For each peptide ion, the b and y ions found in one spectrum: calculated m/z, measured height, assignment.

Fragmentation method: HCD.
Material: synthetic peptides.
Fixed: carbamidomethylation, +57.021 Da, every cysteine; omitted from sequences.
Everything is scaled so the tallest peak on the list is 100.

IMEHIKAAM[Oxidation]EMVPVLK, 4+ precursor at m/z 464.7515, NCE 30
147.113	26	y1
228.663	27	y4++
245.132	9	b2
260.197	39	y2
347.846	2	b9+++
359.265	7	y3
390.860	14	b10+++
456.318	100	y4
494.944	8	y13+++
511.233	10	b4
521.265	11	b9++
555.386	22	y5
581.638	4	y15+++
585.786	76	b10++
624.317	9	b5
651.306	14	b11++
686.427	6	y6
815.470	8	y7

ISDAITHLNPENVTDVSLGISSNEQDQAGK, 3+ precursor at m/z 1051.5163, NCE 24
147.113	4	y1
201.123	3	b2
204.134	28	y2
275.171	22	y3
316.150	4	b3
387.187	4	b4
403.230	9	y4
500.271	2	b5
518.257	15	y5
532.236	2	y10++
588.778	4	y11++
596.304	2	b11++
617.289	5	y12++
646.315	14	y6
653.325	15	b12++
673.831	8	y13++
702.859	25	b13++
717.347	8	y14++
738.378	3	b7
753.383	11	b14++
766.881	2	y15++
775.358	10	y7
810.897	38	b15++
824.395	4	y16++
851.462	7	b8
860.431	30	b16++
874.919	2	y17++
889.401	19	y8
903.947	22	b17++
924.453	2	y18++
960.489	7	b18++
965.505	49	b9
976.433	47	y9
981.474	3	y19++
989.000	35	b19++
1045.542	15	b20++
1063.465	100	y10
1089.058	6	b21++
1094.522	5	y21++
1176.549	25	y11
1191.600	9	b11
1233.571	80	y12
1254.117	2	b24++
1305.643	6	b12
1318.146	1	b25++
1346.655	13	y13
1404.712	11	b13
1433.687	22	y14
1439.689	2	b27++
1475.207	3	b28++
1476.713	2	y28++
1505.759	3	b14
1532.755	3	y15
1620.786	5	b15
1647.782	3	y16
1719.855	9	b16
1748.830	2	y17
1806.887	3	b17
1919.971	2	b18
1976.992	2	b19

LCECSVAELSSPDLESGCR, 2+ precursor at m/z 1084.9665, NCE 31
175.119	7	y1
274.122	31	b2
335.150	3	y2
392.171	12	y3
403.165	24	b3
479.203	37	y4
554.240	2	y10++
563.195	13	b4
608.246	18	y5
650.227	7	b5
721.330	44	y6
749.296	10	b6
820.333	7	b7
933.409	92	y8
949.375	11	b8
1020.441	64	y9
1062.459	5	b9
1107.474	100	y10
1220.558	57	y11
1333.576	2	b12
1349.600	36	y12
1420.637	56	y13
1519.706	8	y14
1606.738	5	y15
1766.768	2	y16

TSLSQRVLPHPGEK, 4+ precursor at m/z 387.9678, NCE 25
147.113	10	y1
189.087	20	b2
215.618	28	y4++
276.155	3	y2
332.674	14	y6++
333.177	15	y3
386.719	1	b7++
387.556	7	y10+++
389.216	1	y7++
416.567	49	y11+++
430.230	77	y4
443.261	3	b8++
454.261	100	y12+++
468.253	1	b13+++
483.272	56	y13+++
516.801	1	y9++
567.289	6	y5
580.830	7	y10++
608.844	3	b11++
624.346	99	y11++
664.341	35	y6
680.888	6	y12++
777.425	2	y7
885.515	3	b8

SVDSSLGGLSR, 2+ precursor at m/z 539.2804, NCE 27
175.119	2	y1
187.108	45	b2
262.151	4	y2
302.135	17	b3
375.235	2	y3
389.167	4	b4
432.257	10	y4
446.230	2	y9++
476.199	2	b5
489.278	53	y5
589.283	1	b6
602.362	24	y6
689.394	20	y7
776.426	25	y8
891.453	100	y9

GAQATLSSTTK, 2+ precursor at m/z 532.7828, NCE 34
129.066	46	b2
147.113	10	y1
248.160	19	y2
257.124	50	b3
328.162	13	b4
349.208	15	y3
369.206	6	y7++
429.209	3	b5
436.240	28	y4
468.753	2	y9++
523.272	79	y5
636.356	48	y6
737.404	89	y7
808.441	100	y8
936.500	10	y9

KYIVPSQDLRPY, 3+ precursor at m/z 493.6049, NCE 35
182.081	100	y1
279.134	15	y2
292.166	3	b2
301.189	2	b5++
332.177	1	y5++
405.250	10	b3
435.235	9	y3
488.248	8	y8++
504.318	51	b4
548.319	34	y4
663.346	38	y5
688.403	3	b6
791.405	9	y6
878.437	7	y7

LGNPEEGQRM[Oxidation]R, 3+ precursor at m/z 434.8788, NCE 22
171.113	13	b2
285.156	12	b3
332.171	2	y5++
396.693	2	y6++
461.214	3	y7++
509.740	97	y8++
566.762	49	y9++
595.273	100	y10++

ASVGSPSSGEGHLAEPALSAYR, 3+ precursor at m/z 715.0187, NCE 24
159.076	9	b2
258.145	3	b3
315.166	6	b4
338.182	1	y2
389.216	7	y7++
402.198	10	b5
496.251	3	y4
609.336	2	y5
642.838	2	y12++
683.815	2	b15++
735.870	3	y14++
777.425	15	y7
779.386	4	y15++
822.902	6	y16++
871.429	100	y17++
906.468	5	y8
914.945	21	y18++
943.456	73	y19++
977.505	6	y9
992.990	11	y20++
1036.506	1	y21++
1090.589	2	y10

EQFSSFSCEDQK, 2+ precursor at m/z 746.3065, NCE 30
147.113	10	y1
258.108	67	b2
275.171	29	y2
390.198	21	y3
405.177	11	b3
492.209	3	b4
519.241	17	y4
544.222	6	y9++
617.756	2	y10++
679.272	29	y5
766.304	93	y6
913.372	65	y7
1000.404	81	y8
1087.436	100	y9
1234.505	96	y10

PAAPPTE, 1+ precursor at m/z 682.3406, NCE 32
169.097	4	b2
240.134	5	b3
249.108	2	y2
337.187	6	b4
346.161	13	y3
443.214	100	y4
514.251	7	y5
535.287	1	b6

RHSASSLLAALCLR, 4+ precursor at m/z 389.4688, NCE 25
175.119	10	y1
224.620	5	y3++
270.138	3	b5++
281.163	17	y4++
288.203	15	y2
313.654	18	b6++
316.681	5	y5++
352.200	3	y6++
370.196	59	b7++
426.738	63	b8++
448.234	100	y3
452.236	2	b4
462.257	43	b9++
497.775	6	b10++
539.268	2	b5
561.318	72	y4
626.300	39	b6
632.355	55	y5
703.392	36	y6
739.385	71	b7
852.469	10	b8
923.506	3	b9
994.543	2	b10

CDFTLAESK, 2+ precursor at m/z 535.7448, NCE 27
147.113	13	y1
234.145	42	y2
276.065	92	b2
363.187	19	y3
398.216	11	y7++
423.133	15	b3
434.225	62	y4
524.181	6	b4
547.309	87	y5
637.265	2	b5
648.356	100	y6
795.425	99	y7

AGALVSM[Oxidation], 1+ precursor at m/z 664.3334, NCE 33
166.053	15	y1
200.103	19	b3
253.085	67	y2
313.187	100	b4
352.154	44	y3
412.255	65	b5
465.238	10	y4
499.287	13	b6
536.275	3	y5